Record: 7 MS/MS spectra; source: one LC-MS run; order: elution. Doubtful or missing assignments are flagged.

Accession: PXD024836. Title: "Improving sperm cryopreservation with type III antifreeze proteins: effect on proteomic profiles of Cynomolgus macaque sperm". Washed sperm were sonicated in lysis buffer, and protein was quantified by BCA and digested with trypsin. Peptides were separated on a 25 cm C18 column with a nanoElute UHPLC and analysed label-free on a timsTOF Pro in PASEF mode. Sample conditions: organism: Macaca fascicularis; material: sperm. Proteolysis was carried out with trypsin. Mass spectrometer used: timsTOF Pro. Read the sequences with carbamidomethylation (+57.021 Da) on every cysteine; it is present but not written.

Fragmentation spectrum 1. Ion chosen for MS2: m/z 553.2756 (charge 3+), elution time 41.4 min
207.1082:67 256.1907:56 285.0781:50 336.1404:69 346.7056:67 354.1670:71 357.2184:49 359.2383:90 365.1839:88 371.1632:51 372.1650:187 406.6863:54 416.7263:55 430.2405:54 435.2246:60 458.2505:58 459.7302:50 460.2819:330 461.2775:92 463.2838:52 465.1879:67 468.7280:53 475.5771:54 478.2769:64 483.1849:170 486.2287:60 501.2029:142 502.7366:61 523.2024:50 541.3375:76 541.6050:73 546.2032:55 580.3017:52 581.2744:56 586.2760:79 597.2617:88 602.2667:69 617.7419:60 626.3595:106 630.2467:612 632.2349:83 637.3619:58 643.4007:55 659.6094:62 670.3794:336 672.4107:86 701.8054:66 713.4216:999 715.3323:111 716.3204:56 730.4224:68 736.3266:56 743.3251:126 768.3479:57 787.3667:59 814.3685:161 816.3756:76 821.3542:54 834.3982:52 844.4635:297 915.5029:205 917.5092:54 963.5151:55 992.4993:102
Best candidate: FSHEEIAMAT[Dehydrated]VTALR
Conf.: likely, 70%
Runners-up: FSHEEIAMATVT[Dehydrated]ALR (long shot, 10%)
Identified fragments (best match):
207.1082 67 a2
256.1907 56 unknown
285.0781 50 unknown
336.1404 69 unknown
346.7056 67 unknown
354.1670 71 unknown
357.2184 49 y7++
359.2383 90 y3
365.1839 88 unknown
371.1632 51 unknown
372.1650 187 b3
406.6863 54 unknown
416.7263 55 unknown
430.2405 54 unknown
435.2246 60 unknown
458.2505 58 y9++
459.7302 50 unknown
460.2819 330 y4
461.2775 92 unknown
463.2838 52 unknown
465.1879 67 unknown
468.7280 53 unknown
475.5771 54 unknown
478.2769 64 unknown
483.1849 170 unknown
486.2287 60 unknown
501.2029 142 b4
502.7366 61 unknown
523.2024 50 unknown
541.3375 76 y5-H2O
541.6050 73 unknown
546.2032 55 unknown
580.3017 52 unknown
581.2744 56 unknown
586.2760 79 unknown
597.2617 88 unknown
602.2667 69 unknown
617.7419 60 unknown
626.3595 106 unknown
630.2467 612 b5
632.2349 83 unknown
637.3619 58 unknown
643.4007 55 unknown
659.6094 62 unknown
670.3794 336 unknown
672.4107 86 unknown
701.8054 66 unknown
713.4216 999 y7
715.3323 111 a6
716.3204 56 unknown
730.4224 68 unknown
736.3266 56 unknown
743.3251 126 b6
768.3479 57 unknown
787.3667 59 unknown
814.3685 161 b7
816.3756 76 unknown
821.3542 54 unknown
834.3982 52 unknown
844.4635 297 y8
915.5029 205 y9
917.5092 54 unknown
963.5151 55 unknown
992.4993 102 unknown

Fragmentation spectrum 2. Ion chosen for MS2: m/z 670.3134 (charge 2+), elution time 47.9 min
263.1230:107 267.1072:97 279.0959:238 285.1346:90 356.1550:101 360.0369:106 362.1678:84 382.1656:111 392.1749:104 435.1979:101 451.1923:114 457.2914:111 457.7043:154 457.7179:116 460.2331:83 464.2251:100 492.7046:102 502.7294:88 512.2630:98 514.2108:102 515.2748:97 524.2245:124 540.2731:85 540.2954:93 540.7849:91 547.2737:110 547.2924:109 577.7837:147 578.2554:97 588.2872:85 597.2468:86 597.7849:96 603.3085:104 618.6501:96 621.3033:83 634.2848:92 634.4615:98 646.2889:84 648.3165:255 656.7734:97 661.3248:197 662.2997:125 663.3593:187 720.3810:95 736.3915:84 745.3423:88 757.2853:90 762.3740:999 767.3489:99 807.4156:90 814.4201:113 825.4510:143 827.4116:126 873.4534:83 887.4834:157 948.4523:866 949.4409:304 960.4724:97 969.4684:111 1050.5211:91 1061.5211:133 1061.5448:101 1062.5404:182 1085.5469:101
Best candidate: no reliable match

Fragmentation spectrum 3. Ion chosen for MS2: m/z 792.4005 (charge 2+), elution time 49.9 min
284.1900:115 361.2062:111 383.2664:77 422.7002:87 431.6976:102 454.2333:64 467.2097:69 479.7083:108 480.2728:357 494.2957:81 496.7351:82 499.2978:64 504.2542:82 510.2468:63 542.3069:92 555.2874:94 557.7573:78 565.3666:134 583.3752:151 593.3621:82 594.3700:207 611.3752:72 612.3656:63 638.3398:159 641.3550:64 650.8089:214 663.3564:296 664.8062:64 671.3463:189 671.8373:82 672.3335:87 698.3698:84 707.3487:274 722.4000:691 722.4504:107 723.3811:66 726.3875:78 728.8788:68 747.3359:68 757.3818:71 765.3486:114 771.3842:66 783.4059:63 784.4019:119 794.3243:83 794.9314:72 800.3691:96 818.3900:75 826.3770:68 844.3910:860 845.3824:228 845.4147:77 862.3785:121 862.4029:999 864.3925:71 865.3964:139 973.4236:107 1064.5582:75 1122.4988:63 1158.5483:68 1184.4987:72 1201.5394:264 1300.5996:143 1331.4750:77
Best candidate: AVLVDLEPGT[Dehydrated]MDSVR
Conf.: long shot, 20%
Runners-up: AVLVDLE[Dehydrated]PGTMDSVR (long shot, 20%); AVLVD[Dehydrated]LEPGTMDSVR (long shot, 15%); AVLVDLEPGTMDS[Dehydrated]VR (long shot, 15%)
Identified fragments (best match):
284.1900 115 b3
361.2062 111 unknown
383.2664 77 b4
422.7002 87 y8++
431.6976 102 unknown
454.2333 64 unknown
467.2097 69 unknown
479.7083 108 unknown
480.2728 357 b5-H2O
494.2957 81 unknown
496.7351 82 unknown
499.2978 64 unknown
504.2542 82 unknown
510.2468 63 unknown
542.3069 92 unknown
555.2874 94 unknown
557.7573 78 unknown
565.3666 134 unknown
583.3752 151 a6
593.3621 82 b6-H2O
594.3700 207 unknown
611.3752 72 b6
612.3656 63 unknown
638.3398 159 unknown
641.3550 64 unknown
650.8089 214 y12++
663.3564 296 unknown
664.8062 64 unknown
671.3463 189 unknown
671.8373 82 unknown
672.3335 87 unknown
698.3698 84 unknown
707.3487 274 y13++
722.4000 691 b7-H2O
722.4504 107 unknown
723.3811 66 unknown
726.3875 78 unknown
728.8788 68 unknown
747.3359 68 y7
757.3818 71 unknown
765.3486 114 unknown
771.3842 66 unknown
783.4059 63 p-H2O++
784.4019 119 unknown
794.3243 83 unknown
794.9314 72 unknown
800.3691 96 unknown
818.3900 75 unknown
826.3770 68 y8-H2O
844.3910 860 y8
845.3824 228 unknown
845.4147 77 unknown
862.3785 121 unknown
862.4029 999 unknown
864.3925 71 unknown
865.3964 139 unknown
973.4236 107 y9
1064.5582 75 unknown
1122.4988 63 unknown
1158.5483 68 unknown
1184.4987 72 y11-NH3
1201.5394 264 y11
1300.5996 143 y12
1331.4750 77 unknown

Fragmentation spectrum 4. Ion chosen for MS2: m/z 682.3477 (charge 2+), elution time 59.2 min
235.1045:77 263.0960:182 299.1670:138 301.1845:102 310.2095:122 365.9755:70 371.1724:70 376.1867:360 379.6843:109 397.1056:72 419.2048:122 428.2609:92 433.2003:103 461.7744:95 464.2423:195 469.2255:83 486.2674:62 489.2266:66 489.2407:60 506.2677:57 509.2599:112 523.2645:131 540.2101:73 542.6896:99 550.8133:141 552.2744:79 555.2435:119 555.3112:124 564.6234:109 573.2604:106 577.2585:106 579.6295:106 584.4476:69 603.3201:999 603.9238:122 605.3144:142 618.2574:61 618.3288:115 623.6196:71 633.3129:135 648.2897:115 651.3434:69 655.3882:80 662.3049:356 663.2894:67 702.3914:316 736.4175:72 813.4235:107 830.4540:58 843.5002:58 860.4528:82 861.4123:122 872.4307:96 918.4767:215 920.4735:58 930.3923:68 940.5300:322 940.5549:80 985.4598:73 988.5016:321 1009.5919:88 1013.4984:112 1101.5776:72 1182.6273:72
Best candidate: N[Deamidated]FLASQVPFPSR
Conf.: likely, 80%
Identified fragments:
235.1045 77 a2
263.0960 182 b2
299.1670 138 unknown
301.1845 102 unknown
310.2095 122 unknown
365.9755 70 unknown
371.1724 70 unknown
376.1867 360 b3
379.6843 109 unknown
397.1056 72 unknown
419.2048 122 unknown
428.2609 92 unknown
433.2003 103 unknown
461.7744 95 unknown
464.2423 195 unknown
469.2255 83 unknown
486.2674 62 unknown
489.2266 66 unknown
489.2407 60 y4-NH3
506.2677 57 y4
509.2599 112 unknown
523.2645 131 unknown
540.2101 73 unknown
542.6896 99 unknown
550.8133 141 unknown
552.2744 79 unknown
555.2435 119 unknown
555.3112 124 unknown
564.6234 109 unknown
573.2604 106 unknown
577.2585 106 unknown
579.6295 106 unknown
584.4476 69 unknown
603.3201 999 y5
603.9238 122 unknown
605.3144 142 unknown
618.2574 61 unknown
618.3288 115 unknown
623.6196 71 unknown
633.3129 135 unknown
648.2897 115 unknown
651.3434 69 unknown
655.3882 80 unknown
662.3049 356 b6
663.2894 67 unknown
702.3914 316 y6
736.4175 72 unknown
813.4235 107 y7-NH3
830.4540 58 y7
843.5002 58 unknown
860.4528 82 unknown
861.4123 122 unknown
872.4307 96 unknown
918.4767 215 unknown
920.4735 58 unknown
930.3923 68 unknown
940.5300 322 unknown
940.5549 80 unknown
985.4598 73 unknown
988.5016 321 y9
1009.5919 88 unknown
1013.4984 112 unknown
1101.5776 72 y10
1182.6273 72 unknown

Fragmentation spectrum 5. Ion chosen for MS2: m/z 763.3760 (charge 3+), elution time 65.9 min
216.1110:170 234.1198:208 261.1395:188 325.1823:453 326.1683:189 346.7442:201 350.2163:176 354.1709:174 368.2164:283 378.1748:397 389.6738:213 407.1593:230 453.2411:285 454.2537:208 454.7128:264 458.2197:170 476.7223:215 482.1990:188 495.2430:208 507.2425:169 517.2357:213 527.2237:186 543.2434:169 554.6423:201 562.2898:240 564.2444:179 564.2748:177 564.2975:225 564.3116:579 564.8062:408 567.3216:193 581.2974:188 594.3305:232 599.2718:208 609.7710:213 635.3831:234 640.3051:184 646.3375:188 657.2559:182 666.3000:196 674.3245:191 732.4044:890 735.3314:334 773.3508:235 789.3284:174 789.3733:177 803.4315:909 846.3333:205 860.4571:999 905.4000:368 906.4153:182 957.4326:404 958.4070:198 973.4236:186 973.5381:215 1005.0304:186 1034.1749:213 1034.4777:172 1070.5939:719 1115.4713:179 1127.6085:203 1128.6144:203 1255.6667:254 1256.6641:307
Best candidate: NFYGGN[Ammonia-loss]GIVGAQGPLGAGIALACK
Conf.: long shot, 30%
Runners-up: N[Ammonia-loss]FYGGNGIVGAQGPLGAGIALACK (long shot, 5%)
Identified fragments (best match):
216.1110 170 unknown
234.1198 208 a2
261.1395 188 unknown
325.1823 453 int. GPLG
326.1683 189 unknown
346.7442 201 unknown
350.2163 176 unknown
354.1709 174 int. AQGP
368.2164 283 unknown
378.1748 397 y3
389.6738 213 unknown
407.1593 230 b3-H2O
453.2411 285 unknown
454.2537 208 unknown
454.7128 264 unknown
458.2197 170 unknown
476.7223 215 unknown
482.1990 188 b4
495.2430 208 unknown
507.2425 169 unknown
517.2357 213 unknown
527.2237 186 unknown
543.2434 169 unknown
554.6423 201 unknown
562.2898 240 y5
564.2444 179 unknown
564.2748 177 unknown
564.2975 225 unknown
564.3116 579 y12++
564.8062 408 unknown
567.3216 193 unknown
581.2974 188 unknown
594.3305 232 unknown
599.2718 208 unknown
609.7710 213 unknown
635.3831 234 unknown
640.3051 184 unknown
646.3375 188 unknown
657.2559 182 unknown
666.3000 196 unknown
674.3245 191 unknown
732.4044 890 y7
735.3314 334 unknown
773.3508 235 unknown
789.3284 174 unknown
789.3733 177 unknown
803.4315 909 y8
846.3333 205 unknown
860.4571 999 y9
905.4000 368 b9
906.4153 182 unknown
957.4326 404 unknown
958.4070 198 unknown
973.4236 186 unknown
973.5381 215 y10
1005.0304 186 unknown
1034.1749 213 unknown
1034.4777 172 unknown
1070.5939 719 y11
1115.4713 179 unknown
1127.6085 203 y12
1128.6144 203 y12 isotope
1255.6667 254 y13
1256.6641 307 y13 isotope

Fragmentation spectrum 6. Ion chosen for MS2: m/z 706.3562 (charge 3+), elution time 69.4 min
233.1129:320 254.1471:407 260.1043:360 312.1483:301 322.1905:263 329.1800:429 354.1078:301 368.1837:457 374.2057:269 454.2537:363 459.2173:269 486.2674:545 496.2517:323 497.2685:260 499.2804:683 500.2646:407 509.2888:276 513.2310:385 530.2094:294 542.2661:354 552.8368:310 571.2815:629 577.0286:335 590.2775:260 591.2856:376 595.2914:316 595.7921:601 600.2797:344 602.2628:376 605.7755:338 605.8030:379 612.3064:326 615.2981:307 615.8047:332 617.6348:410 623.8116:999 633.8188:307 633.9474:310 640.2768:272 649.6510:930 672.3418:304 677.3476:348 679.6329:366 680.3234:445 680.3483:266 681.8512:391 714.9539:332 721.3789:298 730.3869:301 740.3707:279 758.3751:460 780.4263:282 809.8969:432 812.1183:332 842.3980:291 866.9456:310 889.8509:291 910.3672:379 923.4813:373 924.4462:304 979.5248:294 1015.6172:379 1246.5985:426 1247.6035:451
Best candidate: GITNLCVIGGDGSLT[Dehydrated]GANLFR
Conf.: long shot, 10%
Runners-up: GITNLCVIGGDGS[Dehydrated]LTGANLFR (long shot, 10%); GITNLCVIGGD[Dehydrated]GSLTGANLFR (long shot, 10%); GITNLCVIGGD[Dehydrated]GSLTGANIFR (long shot, 10%)
Identified fragments (best match):
233.1129 320 unknown
254.1471 407 b3-H2O
260.1043 360 unknown
312.1483 301 unknown
322.1905 263 y2
329.1800 429 int. ITN
354.1078 301 unknown
368.1837 457 b4-H2O
374.2057 269 unknown
454.2537 363 unknown
459.2173 269 unknown
486.2674 545 int. LCVI
496.2517 323 unknown
497.2685 260 unknown
499.2804 683 b5
500.2646 407 y10-H2O++
509.2888 276 unknown
513.2310 385 unknown
530.2094 294 unknown
542.2661 354 unknown
552.8368 310 unknown
571.2815 629 unknown
577.0286 335 unknown
590.2775 260 unknown
591.2856 376 unknown
595.2914 316 y12++
595.7921 601 unknown
600.2797 344 unknown
602.2628 376 unknown
605.7755 338 unknown
605.8030 379 unknown
612.3064 326 unknown
615.2981 307 y13-NH3++
615.8047 332 y13-NH3++ isotope
617.6348 410 unknown
623.8116 999 y13++
633.8188 307 unknown
633.9474 310 unknown
640.2768 272 unknown
649.6510 930 unknown
672.3418 304 unknown
677.3476 348 unknown
679.6329 366 unknown
680.3234 445 unknown
680.3483 266 y14++
681.8512 391 unknown
714.9539 332 unknown
721.3789 298 y15-NH3++
730.3869 301 a7
740.3707 279 b7-H2O
758.3751 460 b7
780.4263 282 unknown
809.8969 432 y16++
812.1183 332 unknown
842.3980 291 unknown
866.9456 310 unknown
889.8509 291 unknown
910.3672 379 unknown
923.4813 373 y18++
924.4462 304 unknown
979.5248 294 unknown
1015.6172 379 unknown
1246.5985 426 y13
1247.6035 451 y13 isotope

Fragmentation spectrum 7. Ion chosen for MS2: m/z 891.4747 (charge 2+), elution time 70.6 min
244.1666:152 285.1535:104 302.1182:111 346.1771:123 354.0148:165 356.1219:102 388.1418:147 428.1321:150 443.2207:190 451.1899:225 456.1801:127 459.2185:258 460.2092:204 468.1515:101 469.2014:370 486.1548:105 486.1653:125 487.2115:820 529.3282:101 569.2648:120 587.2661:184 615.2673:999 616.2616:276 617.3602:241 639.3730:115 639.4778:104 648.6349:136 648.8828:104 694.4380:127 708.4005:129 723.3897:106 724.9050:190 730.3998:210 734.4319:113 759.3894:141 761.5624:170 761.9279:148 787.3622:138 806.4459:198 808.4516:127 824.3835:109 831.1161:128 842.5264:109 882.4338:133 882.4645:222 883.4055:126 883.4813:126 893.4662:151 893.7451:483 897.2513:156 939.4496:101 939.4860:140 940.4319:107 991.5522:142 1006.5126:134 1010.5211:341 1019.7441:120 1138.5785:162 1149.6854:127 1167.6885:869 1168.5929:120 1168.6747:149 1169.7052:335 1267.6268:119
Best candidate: GN[Deamidated]SGGIQPDLLISLTAPK
Conf.: toss-up, 55%
Identified fragments:
244.1666 152 y2
285.1535 104 unknown
302.1182 111 unknown
346.1771 123 unknown
354.0148 165 unknown
356.1219 102 b5-H2O
388.1418 147 unknown
428.1321 150 unknown
443.2207 190 unknown
451.1899 225 unknown
456.1801 127 unknown
459.2185 258 a6
460.2092 204 unknown
468.1515 101 unknown
469.2014 370 b6-H2O
486.1548 105 unknown
486.1653 125 unknown
487.2115 820 b6
529.3282 101 y5
569.2648 120 unknown
587.2661 184 unknown
615.2673 999 b7
616.2616 276 unknown
617.3602 241 unknown
639.3730 115 y12-H2O++
639.4778 104 unknown
648.6349 136 unknown
648.8828 104 unknown
694.4380 127 unknown
708.4005 129 unknown
723.3897 106 unknown
724.9050 190 unknown
730.3998 210 unknown
734.4319 113 unknown
759.3894 141 unknown
761.5624 170 unknown
761.9279 148 unknown
787.3622 138 unknown
806.4459 198 unknown
808.4516 127 unknown
824.3835 109 unknown
831.1161 128 unknown
842.5264 109 y8
882.4338 133 unknown
882.4645 222 p-H2O++
883.4055 126 unknown
883.4813 126 unknown
893.4662 151 unknown
893.7451 483 unknown
897.2513 156 unknown
939.4496 101 unknown
939.4860 140 unknown
940.4319 107 b10
991.5522 142 unknown
1006.5126 134 unknown
1010.5211 341 unknown
1019.7441 120 unknown
1138.5785 162 unknown
1149.6854 127 y11-H2O
1167.6885 869 y11
1168.5929 120 unknown
1168.6747 149 unknown
1169.7052 335 unknown
1267.6268 119 unknown